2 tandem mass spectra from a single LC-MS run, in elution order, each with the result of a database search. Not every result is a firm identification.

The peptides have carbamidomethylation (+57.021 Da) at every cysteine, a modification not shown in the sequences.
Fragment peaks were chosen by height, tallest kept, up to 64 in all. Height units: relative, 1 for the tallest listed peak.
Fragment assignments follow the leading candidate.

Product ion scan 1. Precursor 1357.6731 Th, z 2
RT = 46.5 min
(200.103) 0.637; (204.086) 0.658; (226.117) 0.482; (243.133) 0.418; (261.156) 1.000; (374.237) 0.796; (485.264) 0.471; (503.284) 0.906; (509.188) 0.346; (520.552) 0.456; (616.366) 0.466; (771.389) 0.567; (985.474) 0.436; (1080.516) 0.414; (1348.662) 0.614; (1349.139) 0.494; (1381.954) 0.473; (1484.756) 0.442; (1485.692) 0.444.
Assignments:
261.156	y2
374.237	y3
503.284	y4
616.366	y5
243.133	b2
985.474	b8
485.264	y4-H2O
1080.516	b9-H2O
1348.662	prec-NH3^2+
200.103	internal QA
Best candidate: ELDDLNERLEEQGGATQAQIELNK selected as M+1
P(correct): 85%
Modified residues: none
Elemental formula: C112H185N33O45
Explained intensity: 59%
Precursor neutral mass: 2713.332 Da (M+1 peak)

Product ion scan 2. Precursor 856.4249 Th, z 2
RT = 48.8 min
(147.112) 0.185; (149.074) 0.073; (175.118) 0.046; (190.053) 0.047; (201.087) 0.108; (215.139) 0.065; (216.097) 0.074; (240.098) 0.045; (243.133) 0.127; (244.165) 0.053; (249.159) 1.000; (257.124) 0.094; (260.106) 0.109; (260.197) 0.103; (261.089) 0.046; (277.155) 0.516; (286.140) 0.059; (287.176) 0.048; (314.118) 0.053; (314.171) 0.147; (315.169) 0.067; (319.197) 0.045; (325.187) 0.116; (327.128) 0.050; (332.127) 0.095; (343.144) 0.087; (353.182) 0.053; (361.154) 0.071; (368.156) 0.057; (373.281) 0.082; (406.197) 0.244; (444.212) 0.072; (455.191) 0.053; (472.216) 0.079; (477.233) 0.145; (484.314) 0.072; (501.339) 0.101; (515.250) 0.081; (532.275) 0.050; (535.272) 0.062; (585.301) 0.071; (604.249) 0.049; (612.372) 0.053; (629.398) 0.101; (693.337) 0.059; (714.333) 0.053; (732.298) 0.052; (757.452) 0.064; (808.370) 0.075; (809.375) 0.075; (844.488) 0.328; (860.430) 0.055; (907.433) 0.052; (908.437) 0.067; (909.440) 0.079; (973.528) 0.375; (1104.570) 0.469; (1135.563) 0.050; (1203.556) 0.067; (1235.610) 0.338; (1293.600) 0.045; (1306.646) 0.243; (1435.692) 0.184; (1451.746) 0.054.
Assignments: no ion series assigned
Best candidate: unidentified
Precursor neutral mass: 1710.835 Da

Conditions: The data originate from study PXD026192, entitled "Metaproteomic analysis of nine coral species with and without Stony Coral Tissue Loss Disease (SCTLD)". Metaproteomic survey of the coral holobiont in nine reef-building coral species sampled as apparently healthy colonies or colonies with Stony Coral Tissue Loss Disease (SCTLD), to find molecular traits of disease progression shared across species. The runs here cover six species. Sample details: organism: Dichocoenia stokesii; material: coral nubbin (tissue with skeleton). Enzymatic digestion was performed using trypsin. Run on Orbitrap Fusion Lumos.